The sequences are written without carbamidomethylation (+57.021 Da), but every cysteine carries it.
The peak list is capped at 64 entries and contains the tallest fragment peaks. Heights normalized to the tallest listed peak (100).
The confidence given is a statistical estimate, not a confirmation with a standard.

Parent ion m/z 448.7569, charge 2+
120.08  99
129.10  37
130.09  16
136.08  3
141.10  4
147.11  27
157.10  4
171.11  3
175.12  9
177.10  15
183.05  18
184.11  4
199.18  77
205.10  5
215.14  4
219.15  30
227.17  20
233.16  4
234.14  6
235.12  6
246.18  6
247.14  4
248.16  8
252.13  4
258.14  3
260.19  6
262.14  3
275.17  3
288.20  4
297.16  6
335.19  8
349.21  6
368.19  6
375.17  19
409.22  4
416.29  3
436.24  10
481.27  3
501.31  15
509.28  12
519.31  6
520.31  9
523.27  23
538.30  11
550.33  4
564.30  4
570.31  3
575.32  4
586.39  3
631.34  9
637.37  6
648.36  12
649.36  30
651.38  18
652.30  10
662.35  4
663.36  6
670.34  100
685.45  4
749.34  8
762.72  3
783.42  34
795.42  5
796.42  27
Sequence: ILFSSTTK
Estimated confidence: confident, 99%
Mods: none
Elemental formula: C41H69N9O13
Theoretical neutral mass: 895.5015 Da
Precursor mass error: -2.5 ppm
Intensity explained: 58%
Bonds covered: 7 of 7
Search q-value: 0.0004
Taxon: Caenorhabditis elegans
Neutral mass: 895.499 Da
Fragment annotation: immonium F (120.08), y1-H2O (129.10), y1-NH3 (130.09), y1 (147.11), a2 (199.18), b2 (227.17), y2 (248.16), y5^2 (262.14), y3 (349.21), y4 (436.24), y5 (523.27), b6-H2O (631.34), b6 (649.36), y6 (670.34), y7 (783.42)

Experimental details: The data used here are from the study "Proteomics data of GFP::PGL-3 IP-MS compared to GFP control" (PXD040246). The sample is from Caenorhabditis elegans. Experimental condition: material: embryos; treatment: heat stress (26 °C); extract: GFP-Trap immunoprecipitation. The proteins had been digested by trypsin. Note that the data were acquired on Orbitrap Exploris 480 with HCD fragmentation.